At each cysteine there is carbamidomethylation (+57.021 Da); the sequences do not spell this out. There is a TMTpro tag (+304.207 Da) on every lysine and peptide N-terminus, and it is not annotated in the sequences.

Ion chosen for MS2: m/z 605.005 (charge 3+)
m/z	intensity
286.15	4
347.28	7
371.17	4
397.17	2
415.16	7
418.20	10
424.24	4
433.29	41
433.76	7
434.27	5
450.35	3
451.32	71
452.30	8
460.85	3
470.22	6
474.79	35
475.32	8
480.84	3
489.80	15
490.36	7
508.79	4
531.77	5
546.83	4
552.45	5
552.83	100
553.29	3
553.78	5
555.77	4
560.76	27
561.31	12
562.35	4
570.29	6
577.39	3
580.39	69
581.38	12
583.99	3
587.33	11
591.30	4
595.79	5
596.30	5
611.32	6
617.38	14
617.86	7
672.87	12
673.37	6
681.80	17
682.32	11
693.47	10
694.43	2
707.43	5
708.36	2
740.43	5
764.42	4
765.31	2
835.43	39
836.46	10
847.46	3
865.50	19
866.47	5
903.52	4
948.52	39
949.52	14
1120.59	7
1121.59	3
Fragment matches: [(451.32, "y1 +K"), (580.39, "y2 +E"), (693.47, "y3 +L"), (347.28, "y3 2+"), (865.50, "y5 +N(deam)G"), (489.80, "y6 2+ +I"), (707.43, "b3 +ESW"), (764.42, "b4 +G"), (835.43, "b5 +A"), (418.20, "b5 2+"), (948.52, "b6 +I"), (474.79, "b6 2+"), (1120.59, "b8 +N(deam)G"), (560.76, "b8 2+"), (617.38, "b9 2+ +L"), (682.32, "b10 2+ +E"), (847.46, "y5-H2O"), (672.87, "b10-H2O 2+"), (433.29, "y5 2+ or y1-H2O"), (452.30, "y1 M+1"), (581.38, "y2 M+1"), (694.43, "y3 M+1"), (708.36, "b3 M+1"), (765.31, "b4 M+1"), (836.46, "b5 M+1"), (866.47, "y5 M+1"), (949.52, "b6 M+1"), (1121.59, "b8 M+1")]
Assignment: ESWGAIN(deam)GLEK
Estimated probability: 0.90
Formula: C69[13C]14H131N15[15N]4O25 | Monoisotopic mass: 1811.9915 Da | Matched intensity: 63% | Cleavages seen: 7 of 10 | Protein match: Superoxide dismutase (KY5_2762, A0A291Q7L3) | Location: 54-64 | Organism: Streptomyces formicae | Measured neutral mass: 1811.993 Da | Residues the ladder does not order: E1-W3, N7-G8

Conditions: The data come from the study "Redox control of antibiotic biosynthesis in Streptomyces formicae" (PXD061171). The sample analysed here came from Streptomyces formicae. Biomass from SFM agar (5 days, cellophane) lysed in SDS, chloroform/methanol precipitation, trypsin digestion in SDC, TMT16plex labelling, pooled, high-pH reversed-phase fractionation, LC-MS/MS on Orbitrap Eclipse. The sample: material: whole-cell biomass; medium: SFM agar; time: 5 days growth. Protease used: trypsin. Instrument and fragmentation method: Orbitrap Eclipse, CID. Fragment masses are of low resolution, good to about 0.5 m/z.